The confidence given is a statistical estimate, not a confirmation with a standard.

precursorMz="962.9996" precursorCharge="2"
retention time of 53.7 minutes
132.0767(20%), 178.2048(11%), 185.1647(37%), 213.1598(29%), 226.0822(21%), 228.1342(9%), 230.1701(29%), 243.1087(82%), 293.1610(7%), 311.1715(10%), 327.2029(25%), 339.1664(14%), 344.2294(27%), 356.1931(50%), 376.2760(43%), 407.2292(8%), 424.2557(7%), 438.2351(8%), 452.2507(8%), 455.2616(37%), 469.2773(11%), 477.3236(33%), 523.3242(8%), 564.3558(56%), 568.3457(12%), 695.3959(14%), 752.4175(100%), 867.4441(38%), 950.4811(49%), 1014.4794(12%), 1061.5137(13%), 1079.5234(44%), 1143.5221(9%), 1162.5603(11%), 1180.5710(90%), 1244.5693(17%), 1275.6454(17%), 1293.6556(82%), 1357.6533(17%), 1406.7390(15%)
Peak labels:
- 376.28: y(1) +K[TMT6plex]
- 477.32: y(2) +T
- 564.36: y(3) +S
- 695.40: y(4) +M
- 752.42: y(5) +G
- 867.44: y(6) +D
- 1014.48: y(7) +M[Oxidation]
- 1143.52: y(8) +E
- 1244.57: y(9) +T
- 1357.65: y(10) +L
- 213.16: b(2) +VI
- 327.20: b(3) +N
- 455.26: b(4) +Q
- 568.35: b(5) +I
- 950.48: y(7)-CH4SO
- 1079.52: y(8)-CH4SO
- 1180.57: y(9)-CH4SO
- 1293.66: y(10)-CH4SO
- 1406.74: y(11)-CH4SO
- 438.24: b(4)-NH3
- 185.16: a(2)
- 228.13: internal-IN
- 243.11: internal-NQ
- 356.19: internal-INQ
- 469.28: internal-INQI
- 230.17: whole tag
Best match: VINQILTEM[Oxidation]DGMSTK[TMT6plex] (prob. 0.99)
Theoretical neutral mass: 1923.9848 Da
Matched intensity: 84%
Bond coverage: 13 of 14
Protein: Transitional endoplasmic reticulum ATPase (Vcp, Q01853)
Organism: Mus musculus
Observed mass: 1923.985 Da
Residues the ladder does not order: V1-I2

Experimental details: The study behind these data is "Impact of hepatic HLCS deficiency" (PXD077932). Derived from Mus musculus. Sample conditions: run type: fraction series; material: liver; genotype: Hlcs floxed; time: 24 h fasted; tmt mix: eGFP-injected control and iCre-injected Hlcs liver knockout; fraction: 14. Digestion enzyme: trypsin. The spectra come from Orbitrap Fusion Lumos, and fragmentation was by HCD.